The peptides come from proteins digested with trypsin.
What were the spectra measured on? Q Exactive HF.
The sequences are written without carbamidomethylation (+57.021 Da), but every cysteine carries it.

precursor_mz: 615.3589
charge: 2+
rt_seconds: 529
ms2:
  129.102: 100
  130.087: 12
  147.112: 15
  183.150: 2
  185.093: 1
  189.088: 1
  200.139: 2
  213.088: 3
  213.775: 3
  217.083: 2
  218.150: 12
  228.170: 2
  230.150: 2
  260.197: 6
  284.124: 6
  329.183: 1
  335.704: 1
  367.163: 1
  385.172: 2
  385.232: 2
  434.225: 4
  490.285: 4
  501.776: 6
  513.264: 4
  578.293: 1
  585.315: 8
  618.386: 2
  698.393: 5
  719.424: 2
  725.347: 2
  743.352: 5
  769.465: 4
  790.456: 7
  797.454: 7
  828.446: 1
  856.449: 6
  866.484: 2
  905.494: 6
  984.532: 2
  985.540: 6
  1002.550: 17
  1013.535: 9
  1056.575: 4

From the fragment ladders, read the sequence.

Precursor record: m/z 615.3589 | charge 2+ | neutral mass 1228.703 Da.

y series, reading in from the C-terminus, initial value water plus a proton (19.018):
y1 147.112: +128.094 = K
y2 260.197: +113.085 = L/I
y4 490.285: +230.088 = perhaps E + T (order unknown)
y5 618.386: +128.101 = K
y6 719.424: +101.038 = T
y7 790.456: +71.032 = A
y8 905.494: +115.038 = D
y9 1002.550: +97.056 = P
Subtracting the last y ion from MH+: 227.16 = perhaps K + V (order unknown)

From these steps alone: [gap 227.16]PDATK[gap 230.088]LK. I and L are not distinguished.

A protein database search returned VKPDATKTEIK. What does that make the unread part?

227.16 Da is VK, whose residues add up to 227.163.
230.088 Da is TE, whose residues add up to 230.090.
The peptide's calculated mass is 1228.703 Da.

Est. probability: 99%
Identified fragments:
- y(1)-18, 129.102
- y(9), 1002.550
- y(1), 147.112
- y(1)-17, 130.087
- y(7), 790.456
- y(9)^2+, 501.776
- y(2), 260.197
- int(PDA), 284.124
- y(8), 905.494
- y(4), 490.285
- int(PDATK), 513.264
- b(2), 228.170
- int(PDAT), 385.172
- y(9)-18, 984.532
- y(6), 719.424
- y(5), 618.386